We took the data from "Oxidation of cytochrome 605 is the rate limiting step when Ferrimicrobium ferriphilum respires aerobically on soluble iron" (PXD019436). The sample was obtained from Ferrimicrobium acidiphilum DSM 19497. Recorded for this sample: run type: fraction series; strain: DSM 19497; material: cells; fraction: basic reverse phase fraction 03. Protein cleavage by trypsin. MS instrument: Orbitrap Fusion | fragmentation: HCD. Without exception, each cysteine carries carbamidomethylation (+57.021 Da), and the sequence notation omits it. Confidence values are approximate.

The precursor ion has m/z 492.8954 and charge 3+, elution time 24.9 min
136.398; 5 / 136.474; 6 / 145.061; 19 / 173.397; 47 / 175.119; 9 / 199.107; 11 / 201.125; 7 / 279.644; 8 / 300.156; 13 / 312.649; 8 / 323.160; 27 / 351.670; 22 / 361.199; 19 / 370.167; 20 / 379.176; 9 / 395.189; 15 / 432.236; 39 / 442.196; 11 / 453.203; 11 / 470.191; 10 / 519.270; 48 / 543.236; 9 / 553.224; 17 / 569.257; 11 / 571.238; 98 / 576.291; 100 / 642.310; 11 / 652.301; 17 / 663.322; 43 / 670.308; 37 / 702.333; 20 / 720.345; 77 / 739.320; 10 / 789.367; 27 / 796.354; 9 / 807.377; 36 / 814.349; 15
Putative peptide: TPEGGEVSGSGSAWR
Posterior probability: 0.99
Monoisotopic mass: 1475.6641 Da; Share of listed intensity explained: 85%; Backbone bonds with an ion: 11 of 14; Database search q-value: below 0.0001; From protein: Oligopeptide transport system permease protein OppC (oppC2, A0A0D8FYW6); Neutral mass: 1475.664 Da; Specificity: one end was not made by the enzyme
Explained peaks: 145.061 -> int(SG) | 175.119 -> y(1) | 199.107 -> b(2) | 279.644 -> y(5)-H2O(2+) | 300.156 -> a(3) | 323.160 -> y(6)-H2O(2+) | 351.670 -> y(7)-H2O(2+) | 361.199 -> y(2) | 395.189 -> y(8)-H2O(2+) | 432.236 -> y(3) | 442.196 -> b(5) | 470.191 -> int(PEGGE) | 519.270 -> y(4) | 553.224 -> b(6)-H2O | 569.257 -> int(PEGGEV) | 571.238 -> b(6) | 576.291 -> y(5) | 642.310 -> a(7) | 652.301 -> b(7)-H2O | 663.322 -> y(6) | 670.308 -> b(7) | 702.333 -> y(7)-H2O | 720.345 -> y(7) | 739.320 -> b(8)-H2O | 789.367 -> y(8)-H2O | 796.354 -> b(9)-H2O | 807.377 -> y(8)